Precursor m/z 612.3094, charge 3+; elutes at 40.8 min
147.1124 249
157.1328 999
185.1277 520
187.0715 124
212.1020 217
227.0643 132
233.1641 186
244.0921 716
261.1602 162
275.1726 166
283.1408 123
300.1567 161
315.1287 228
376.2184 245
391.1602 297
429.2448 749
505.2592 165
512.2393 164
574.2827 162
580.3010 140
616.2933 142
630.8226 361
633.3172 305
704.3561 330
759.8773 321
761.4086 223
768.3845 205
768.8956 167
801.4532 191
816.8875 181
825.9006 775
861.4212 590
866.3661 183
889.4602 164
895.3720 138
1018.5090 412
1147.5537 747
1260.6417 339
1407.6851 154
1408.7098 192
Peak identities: y1 (147.11) | y2 (275.17) | y3 (376.22) | y4 (505.26) | y5 (633.32) | y6 (761.41) | y7 (889.46) | y8 (1018.51) | y9 (1147.55) | y9++ (574.28) | y10 (1260.64) | y10++ (630.82) | y11 (1407.69) | y11++ (704.36) | y12++ (768.38) | y13++ (825.90) | y14++ (861.42) | b2 (185.13) | b3 (300.16) | y5-NH3 (616.29) | y12-NH3++ (759.88) | y13-H2O++ (816.89) | a2 (157.13) | internal-AD (187.07) | internal-FL-CO (233.16) | internal-DQ (244.09) | internal-FL (261.16) | internal-ADQ (315.13) | internal-DQF (391.16)
Call: LADQFLEEQKQETQK - 99%
Mods: none
Monoisotopic mass: 1833.9109 Da
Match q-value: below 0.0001
From protein: Protein GOLM2 (GOLM2, Q6P4E1)
Location: 183-197
Order not shown by the fragments: none

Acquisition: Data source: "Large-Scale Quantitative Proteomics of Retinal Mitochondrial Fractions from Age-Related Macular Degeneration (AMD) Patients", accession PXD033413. Organism(s): Homo sapiens. Peptides were generated by digestion with trypsin. Spectrometer: Orbitrap Fusion Lumos.